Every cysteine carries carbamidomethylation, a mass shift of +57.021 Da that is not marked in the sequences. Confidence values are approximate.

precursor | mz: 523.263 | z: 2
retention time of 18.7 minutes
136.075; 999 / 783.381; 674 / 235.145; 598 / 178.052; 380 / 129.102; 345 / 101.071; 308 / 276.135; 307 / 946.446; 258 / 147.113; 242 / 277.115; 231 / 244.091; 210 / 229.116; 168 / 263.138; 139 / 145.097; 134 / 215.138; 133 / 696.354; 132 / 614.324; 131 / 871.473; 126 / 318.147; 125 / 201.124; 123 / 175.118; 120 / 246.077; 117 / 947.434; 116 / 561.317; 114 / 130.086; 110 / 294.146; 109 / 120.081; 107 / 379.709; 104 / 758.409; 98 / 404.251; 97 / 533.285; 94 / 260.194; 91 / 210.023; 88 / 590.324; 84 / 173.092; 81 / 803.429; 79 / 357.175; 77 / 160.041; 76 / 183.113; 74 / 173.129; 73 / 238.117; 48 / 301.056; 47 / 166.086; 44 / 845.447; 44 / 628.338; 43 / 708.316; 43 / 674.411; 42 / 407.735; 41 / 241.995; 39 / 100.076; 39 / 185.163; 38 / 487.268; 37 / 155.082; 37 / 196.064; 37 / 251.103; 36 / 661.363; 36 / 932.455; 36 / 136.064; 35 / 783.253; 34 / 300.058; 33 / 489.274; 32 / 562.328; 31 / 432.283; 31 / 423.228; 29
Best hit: VYSYEGSLK (confidence 0.99)
Mods: none
Elemental formula: C48H72N10O16
Protein: Probable enoyl-CoA hydratase (fadB, P94549)
Taxon: Bacillus subtilis
Order not shown by the fragments: G6-S7
Matched peaks: 147.113 (y1), 260.194 (y2), 404.251 (y4), 533.285 (y5), 696.354 (y6), 783.381 (y7), 946.446 (y8), 263.138 (b2), 129.102 (y1-H2O), 130.086 (y1-NH3), 235.145 (a2), 136.075 (imm. Y)

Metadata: The sample is from Bacillus subtilis. Recorded for this sample: strain: NCIB3610. The protease used was trypsin. Instrument for these spectra: Q Exactive.